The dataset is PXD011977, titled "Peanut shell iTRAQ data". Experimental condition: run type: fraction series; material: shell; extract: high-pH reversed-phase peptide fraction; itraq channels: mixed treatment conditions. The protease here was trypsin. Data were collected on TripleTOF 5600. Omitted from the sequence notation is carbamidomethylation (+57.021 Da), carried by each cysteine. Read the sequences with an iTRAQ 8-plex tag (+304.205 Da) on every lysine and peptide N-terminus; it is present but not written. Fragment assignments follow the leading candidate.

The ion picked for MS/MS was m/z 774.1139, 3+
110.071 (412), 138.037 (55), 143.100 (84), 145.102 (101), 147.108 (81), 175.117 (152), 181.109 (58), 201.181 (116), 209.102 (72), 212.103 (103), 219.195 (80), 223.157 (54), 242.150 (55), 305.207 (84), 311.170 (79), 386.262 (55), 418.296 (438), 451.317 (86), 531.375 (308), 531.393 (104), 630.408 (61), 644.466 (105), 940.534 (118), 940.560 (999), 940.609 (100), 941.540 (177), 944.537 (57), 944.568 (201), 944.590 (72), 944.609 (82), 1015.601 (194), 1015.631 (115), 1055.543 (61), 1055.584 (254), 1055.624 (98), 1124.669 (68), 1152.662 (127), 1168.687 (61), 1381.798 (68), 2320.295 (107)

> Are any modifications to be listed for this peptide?
No, there is none to report.

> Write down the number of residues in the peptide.
Number of residues: 18.

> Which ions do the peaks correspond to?
110.071 imm H, 175.117 y1, 181.109 int. AH-CO, 209.102 int. AH, 212.103 int. PN, 242.150 int. LQ, 311.170 int. PNV, 418.296 b1, 531.375 b2, 644.466 b3, 940.560 y8, 944.568 b6, 1015.601 b7, 1055.584 y9, 1124.669 a8, 1152.662 b8, 1168.687 y10

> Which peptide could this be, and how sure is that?
LILQGDAHIDPNVLQLTR, probability 99%

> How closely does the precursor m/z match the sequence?
Theoretical m/z = 774.1145, thus error = -0.8 ppm.

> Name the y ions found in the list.
y1, y8, y9 and y10.

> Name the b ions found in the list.
b1, b2, b3, b6, b7 and b8.